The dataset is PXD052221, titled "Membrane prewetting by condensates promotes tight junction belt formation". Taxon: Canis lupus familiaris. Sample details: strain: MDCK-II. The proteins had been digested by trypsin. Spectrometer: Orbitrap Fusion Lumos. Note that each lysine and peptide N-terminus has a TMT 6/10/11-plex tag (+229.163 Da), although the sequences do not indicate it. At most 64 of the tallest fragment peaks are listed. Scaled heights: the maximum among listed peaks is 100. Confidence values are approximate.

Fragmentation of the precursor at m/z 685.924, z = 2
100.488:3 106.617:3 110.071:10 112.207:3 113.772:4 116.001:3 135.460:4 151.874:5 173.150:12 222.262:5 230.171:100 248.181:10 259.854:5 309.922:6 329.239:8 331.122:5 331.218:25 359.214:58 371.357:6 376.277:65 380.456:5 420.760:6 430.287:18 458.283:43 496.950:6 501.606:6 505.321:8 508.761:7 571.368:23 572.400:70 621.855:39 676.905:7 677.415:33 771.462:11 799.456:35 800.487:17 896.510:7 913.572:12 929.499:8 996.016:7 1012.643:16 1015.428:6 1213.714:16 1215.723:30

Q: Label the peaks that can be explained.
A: 230.171 (whole tag) | 572.400 (y_3) | 376.277 (y_1) | 359.214 (b_1) | 458.283 (b_2) | 799.456 (b_5) | 677.415 (parent-NH3^2) | 331.218 (a_1) | 571.368 (b_3) | 430.287 (a_2) | 800.487 (y_5) | 1012.643 (y_7) | 913.572 (y_6) | 771.462 (a_5) | 896.510 (b_6)

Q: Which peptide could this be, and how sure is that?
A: EVLNNPVK
Probability correct: 0.99
Lower-ranked matches: none found

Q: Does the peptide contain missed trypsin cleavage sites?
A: Missed sites: 0.

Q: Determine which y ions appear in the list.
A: y1, y3, y5, y6 and y7.

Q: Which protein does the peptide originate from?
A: CWC25 spliceosome associated protein homolog (CWC25, A0A8C0M9L0), residues 174 to 181.

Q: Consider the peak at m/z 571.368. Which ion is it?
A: The ion observed at m/z 571.368 is b_3. It represents the first 3 residues (EVL), charge 1+.